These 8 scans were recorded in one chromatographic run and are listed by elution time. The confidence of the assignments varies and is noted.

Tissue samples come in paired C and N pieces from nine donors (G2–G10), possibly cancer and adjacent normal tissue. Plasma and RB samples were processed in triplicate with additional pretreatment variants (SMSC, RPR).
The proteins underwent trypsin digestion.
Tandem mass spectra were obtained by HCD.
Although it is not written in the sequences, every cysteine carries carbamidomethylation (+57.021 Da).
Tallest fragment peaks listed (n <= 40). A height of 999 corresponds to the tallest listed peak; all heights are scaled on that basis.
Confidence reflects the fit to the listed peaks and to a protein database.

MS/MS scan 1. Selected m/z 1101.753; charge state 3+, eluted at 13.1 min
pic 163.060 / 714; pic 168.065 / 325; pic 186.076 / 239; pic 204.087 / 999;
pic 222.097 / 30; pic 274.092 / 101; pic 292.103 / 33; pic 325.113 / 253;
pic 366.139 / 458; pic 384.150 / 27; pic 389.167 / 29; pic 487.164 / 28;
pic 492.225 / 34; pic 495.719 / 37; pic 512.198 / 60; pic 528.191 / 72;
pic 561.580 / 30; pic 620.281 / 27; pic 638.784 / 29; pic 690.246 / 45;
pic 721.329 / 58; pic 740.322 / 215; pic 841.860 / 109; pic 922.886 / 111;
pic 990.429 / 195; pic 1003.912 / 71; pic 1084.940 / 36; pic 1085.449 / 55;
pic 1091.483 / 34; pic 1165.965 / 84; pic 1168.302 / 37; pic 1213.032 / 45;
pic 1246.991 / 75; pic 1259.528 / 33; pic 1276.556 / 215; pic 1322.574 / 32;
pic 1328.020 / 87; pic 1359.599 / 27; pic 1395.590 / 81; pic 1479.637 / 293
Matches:
#1 NATPGDTGAGCQK carrying about 2027 Da of N-glycan of unsettled composition [probable, 90%]
Precursor neutral mass: 3302.237 Da
What each peak is: 204.09 HexNAc oxonium, 366.14 HexHexNAc oxonium, 168.07 HexNAc-2H2O oxonium, 1479.64 Y1, 186.08 HexNAc-H2O oxonium, 740.32 Y1(2+), 1276.56 Y0, 990.43 y10, 922.89 Y3(2+), 841.86 Y2(2+), 528.19 Hex2HexNAc oxonium, 1003.91 Y4(2+), 721.33 y7, 1085.45 Y5(2+) 13C, 495.72 y10(2+), 1084.94 Y5(2+), 492.23 y4, 1091.48 y11, 561.58 Y2(3+), 638.78 Y0(2+), 620.28 y6

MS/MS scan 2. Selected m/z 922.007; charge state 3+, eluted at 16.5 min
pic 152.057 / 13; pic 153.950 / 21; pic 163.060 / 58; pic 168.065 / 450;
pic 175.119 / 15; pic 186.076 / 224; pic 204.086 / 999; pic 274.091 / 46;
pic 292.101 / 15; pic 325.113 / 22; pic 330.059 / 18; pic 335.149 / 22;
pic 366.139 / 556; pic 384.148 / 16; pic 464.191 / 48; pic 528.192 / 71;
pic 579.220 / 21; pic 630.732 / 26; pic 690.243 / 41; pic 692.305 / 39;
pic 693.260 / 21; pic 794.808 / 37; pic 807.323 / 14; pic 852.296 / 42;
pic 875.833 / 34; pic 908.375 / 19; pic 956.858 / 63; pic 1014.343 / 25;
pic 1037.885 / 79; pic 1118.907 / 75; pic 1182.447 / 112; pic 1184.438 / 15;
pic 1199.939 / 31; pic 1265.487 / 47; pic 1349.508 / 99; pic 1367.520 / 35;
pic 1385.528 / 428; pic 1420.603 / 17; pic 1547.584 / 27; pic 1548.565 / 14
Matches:
#1 NCTDIDECR plus an N-glycan near 1582 Da; its composition is open [probable, 90%]
Precursor neutral mass: 2762.999 Da
What each peak is: 204.09 HexNAc oxonium, 366.14 HexHexNAc oxonium, 168.07 HexNAc-2H2O oxonium, 1385.53 Y1, 186.08 HexNAc-H2O oxonium, 1182.45 Y0, 1037.89 Y5(2+), 528.19 Hex2HexNAc oxonium, 956.86 Y4(2+), 464.19 y3, 692.31 y5, 794.81 Y2(2+), 875.83 Y3(2+), 335.15 y2, 579.22 y4, 693.26 Y1(2+), 908.38 y7, 175.12 y1, 807.32 y6

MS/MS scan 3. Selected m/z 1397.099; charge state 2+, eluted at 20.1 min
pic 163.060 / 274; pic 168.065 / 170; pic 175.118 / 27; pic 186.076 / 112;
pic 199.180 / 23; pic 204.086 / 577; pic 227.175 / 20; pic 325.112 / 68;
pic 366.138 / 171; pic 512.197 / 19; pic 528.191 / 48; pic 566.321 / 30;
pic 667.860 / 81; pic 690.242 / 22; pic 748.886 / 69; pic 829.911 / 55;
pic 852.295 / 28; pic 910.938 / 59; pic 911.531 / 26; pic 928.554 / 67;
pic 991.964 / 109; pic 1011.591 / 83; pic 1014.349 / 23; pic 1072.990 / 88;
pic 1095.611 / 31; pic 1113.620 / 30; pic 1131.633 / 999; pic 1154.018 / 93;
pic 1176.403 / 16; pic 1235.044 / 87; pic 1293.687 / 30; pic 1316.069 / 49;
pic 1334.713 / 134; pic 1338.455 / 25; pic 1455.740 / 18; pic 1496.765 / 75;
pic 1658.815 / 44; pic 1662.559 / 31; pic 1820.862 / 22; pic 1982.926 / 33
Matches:
#1 IILNQTAR carrying about 1865 Da of N-glycan of unsettled composition [probable, 90%]
Precursor neutral mass: 2792.183 Da
What each peak is: 1131.63 Y1, 204.09 HexNAc oxonium, 366.14 HexHexNAc oxonium, 168.07 HexNAc-2H2O oxonium, 1334.71 Y2, 186.08 HexNAc-H2O oxonium, 667.86 Y2(2+), 1496.77 Y3, 748.89 Y3(2+), 928.55 Y0, 910.94 Y5(2+), 829.91 Y4(2+), 528.19 Hex2HexNAc oxonium, 1658.82 Y4, 566.32 Y1(2+), 175.12 y1, 199.18 a2, 1820.86 Y5, 227.18 b2

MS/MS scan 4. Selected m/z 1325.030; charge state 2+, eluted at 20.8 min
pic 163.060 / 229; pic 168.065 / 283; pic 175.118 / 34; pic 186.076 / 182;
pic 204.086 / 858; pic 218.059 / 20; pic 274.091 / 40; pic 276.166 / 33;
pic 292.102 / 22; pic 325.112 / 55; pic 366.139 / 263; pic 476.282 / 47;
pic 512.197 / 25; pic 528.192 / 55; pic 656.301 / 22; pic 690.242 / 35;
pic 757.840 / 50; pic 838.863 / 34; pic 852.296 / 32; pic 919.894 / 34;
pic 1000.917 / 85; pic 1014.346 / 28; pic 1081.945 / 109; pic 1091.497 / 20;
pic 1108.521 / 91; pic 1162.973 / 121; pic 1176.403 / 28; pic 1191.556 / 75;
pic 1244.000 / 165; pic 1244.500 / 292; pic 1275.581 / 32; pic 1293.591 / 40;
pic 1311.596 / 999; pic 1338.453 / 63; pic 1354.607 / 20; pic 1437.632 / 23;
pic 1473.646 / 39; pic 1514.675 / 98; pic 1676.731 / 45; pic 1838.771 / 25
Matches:
#1 GCMANVTVTR, glycosylated (about 1541 Da of glycan, composition uncertain) [probable, 90%]
Precursor neutral mass: 2648.045 Da
What each peak is: 1311.60 Y1, 204.09 HexNAc oxonium, 168.07 HexNAc-2H2O oxonium, 366.14 HexHexNAc oxonium, 186.08 HexNAc-H2O oxonium, 1514.68 Y2, 1108.52 Y0, 1000.92 Y5(2+), 528.19 Hex2HexNAc oxonium, 757.84 Y2(2+), 476.28 y4, 1676.73 Y3, 838.86 Y3(2+), 919.89 Y4(2+), 175.12 y1, 276.17 y2, 1838.77 Y4, 656.30 Y1(2+), 218.06 b2

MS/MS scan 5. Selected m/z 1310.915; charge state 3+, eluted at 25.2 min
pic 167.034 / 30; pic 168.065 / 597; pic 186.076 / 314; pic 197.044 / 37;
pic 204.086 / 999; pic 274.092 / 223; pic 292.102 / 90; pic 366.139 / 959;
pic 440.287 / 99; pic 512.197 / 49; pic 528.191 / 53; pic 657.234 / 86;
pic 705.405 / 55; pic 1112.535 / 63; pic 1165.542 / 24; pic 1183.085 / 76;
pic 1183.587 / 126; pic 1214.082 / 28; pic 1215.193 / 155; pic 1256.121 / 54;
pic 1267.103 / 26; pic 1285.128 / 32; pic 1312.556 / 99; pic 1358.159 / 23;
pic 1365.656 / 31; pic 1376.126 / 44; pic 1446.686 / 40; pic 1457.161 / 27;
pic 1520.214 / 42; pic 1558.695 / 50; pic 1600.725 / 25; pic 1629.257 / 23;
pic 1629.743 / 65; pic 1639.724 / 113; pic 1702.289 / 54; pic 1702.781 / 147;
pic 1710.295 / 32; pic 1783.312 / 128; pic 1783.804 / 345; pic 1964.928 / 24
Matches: unidentified
Precursor neutral mass: 3929.723 Da

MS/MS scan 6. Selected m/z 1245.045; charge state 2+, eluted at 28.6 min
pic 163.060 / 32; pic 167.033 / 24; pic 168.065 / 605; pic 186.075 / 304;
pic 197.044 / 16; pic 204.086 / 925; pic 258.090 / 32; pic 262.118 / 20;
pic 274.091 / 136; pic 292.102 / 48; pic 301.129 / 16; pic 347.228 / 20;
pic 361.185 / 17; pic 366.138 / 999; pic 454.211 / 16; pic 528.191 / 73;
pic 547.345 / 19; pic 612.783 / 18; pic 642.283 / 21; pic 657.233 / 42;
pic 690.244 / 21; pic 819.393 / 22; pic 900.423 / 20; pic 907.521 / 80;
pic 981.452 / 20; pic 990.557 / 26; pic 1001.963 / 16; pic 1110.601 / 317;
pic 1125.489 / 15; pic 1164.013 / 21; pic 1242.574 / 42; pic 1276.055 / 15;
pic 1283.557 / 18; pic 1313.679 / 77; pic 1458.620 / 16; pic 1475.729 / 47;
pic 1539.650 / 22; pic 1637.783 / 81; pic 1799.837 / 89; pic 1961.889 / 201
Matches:
#1 FNVSLTVK plus an N-glycan near 1582 Da; its composition is open [probable, 90%]
Precursor neutral mass: 2488.075 Da
What each peak is: 366.14 HexHexNAc oxonium, 204.09 HexNAc oxonium, 168.07 HexNAc-2H2O oxonium, 1110.60 Y1, 186.08 HexNAc-H2O oxonium, 1799.84 Y5, 1637.78 Y4, 907.52 Y0, 1313.68 Y2, 528.19 Hex2HexNAc oxonium, 1475.73 Y3, 819.39 Y4(2+), 262.12 b2, 347.23 y3, 900.42 Y5(2+), 547.35 y5, 361.19 b3

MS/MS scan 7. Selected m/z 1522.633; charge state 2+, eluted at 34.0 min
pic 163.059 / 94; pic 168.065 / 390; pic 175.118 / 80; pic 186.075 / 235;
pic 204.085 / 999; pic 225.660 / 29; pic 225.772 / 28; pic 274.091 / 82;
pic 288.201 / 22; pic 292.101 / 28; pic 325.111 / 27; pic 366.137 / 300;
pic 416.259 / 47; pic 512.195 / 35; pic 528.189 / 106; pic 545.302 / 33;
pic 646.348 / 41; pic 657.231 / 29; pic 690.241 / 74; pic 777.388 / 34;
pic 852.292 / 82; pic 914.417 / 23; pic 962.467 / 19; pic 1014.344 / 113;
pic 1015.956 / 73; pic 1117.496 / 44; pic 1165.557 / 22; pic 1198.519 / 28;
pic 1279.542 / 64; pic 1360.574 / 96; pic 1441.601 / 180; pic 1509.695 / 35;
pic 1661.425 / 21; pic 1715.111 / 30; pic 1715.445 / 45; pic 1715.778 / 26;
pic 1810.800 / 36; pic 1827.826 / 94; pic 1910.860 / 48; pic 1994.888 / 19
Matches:
#1 GTFTDCALANMTEQIR, glycosylated (about 1216 Da of glycan, composition uncertain) [probable, 90%]
Precursor neutral mass: 3043.251 Da
What each peak is: 204.09 HexNAc oxonium, 168.07 HexNAc-2H2O oxonium, 366.14 HexHexNAc oxonium, 186.08 HexNAc-H2O oxonium, 528.19 Hex2HexNAc oxonium, 1360.57 Y5(2+), 1827.83 Y0, 175.12 y1, 1015.96 Y1(2+), 1279.54 Y4(2+), 416.26 y3, 1117.50 Y2(2+), 646.35 y5, 777.39 y6, 545.30 y4, 1198.52 Y3(2+), 914.42 Y0(2+), 288.20 y2, 962.47 y8

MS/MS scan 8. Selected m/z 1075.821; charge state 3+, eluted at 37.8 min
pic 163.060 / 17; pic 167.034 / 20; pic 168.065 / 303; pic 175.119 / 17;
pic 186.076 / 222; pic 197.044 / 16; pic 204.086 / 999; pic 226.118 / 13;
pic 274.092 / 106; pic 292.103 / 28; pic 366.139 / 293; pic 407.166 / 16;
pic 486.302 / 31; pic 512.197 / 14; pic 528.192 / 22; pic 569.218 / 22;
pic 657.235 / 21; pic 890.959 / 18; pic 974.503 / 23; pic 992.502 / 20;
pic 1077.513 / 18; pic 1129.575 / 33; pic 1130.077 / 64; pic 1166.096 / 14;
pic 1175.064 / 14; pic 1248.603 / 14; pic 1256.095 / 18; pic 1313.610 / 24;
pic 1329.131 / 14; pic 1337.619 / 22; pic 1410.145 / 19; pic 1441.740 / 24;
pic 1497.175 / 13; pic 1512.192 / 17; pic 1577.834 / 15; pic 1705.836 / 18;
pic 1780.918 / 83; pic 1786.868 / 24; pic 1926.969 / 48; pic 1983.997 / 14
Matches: no peptide assigned
Precursor neutral mass: 3224.441 Da